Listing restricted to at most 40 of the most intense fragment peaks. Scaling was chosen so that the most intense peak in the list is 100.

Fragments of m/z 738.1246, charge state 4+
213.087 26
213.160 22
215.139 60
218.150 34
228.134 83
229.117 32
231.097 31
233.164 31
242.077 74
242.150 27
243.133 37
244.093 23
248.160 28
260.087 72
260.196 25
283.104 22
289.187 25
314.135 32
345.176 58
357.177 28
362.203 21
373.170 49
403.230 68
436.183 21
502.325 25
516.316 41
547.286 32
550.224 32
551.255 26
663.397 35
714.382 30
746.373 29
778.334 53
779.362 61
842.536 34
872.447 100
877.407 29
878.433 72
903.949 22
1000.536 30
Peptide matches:
  GSDILGAVTETVSDIGSSM[Oxidation]IKPIDNANTK | fairly high, 90%
Share of listed intensity explained: 41%
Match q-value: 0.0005
Neutral mass: 2948.469 Da
Order not shown by the fragments: G1-D3, L5-V12, S13-I15, G16-I20, P22-D24, N25-A26, T28-K29
Labelled peaks: int GAV 228.134; b3-H2O 242.077; int LGA 242.150; y2 248.160; b3 260.087; y3-NH3 345.176; y3 362.203; b4 373.170; y5 547.286; y14-CH4SO++ 714.382; y14++ 746.373; y8 872.447; y17++ 903.949; y9 1000.536

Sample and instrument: Digest: trypsin. Fragmentation method: HCD.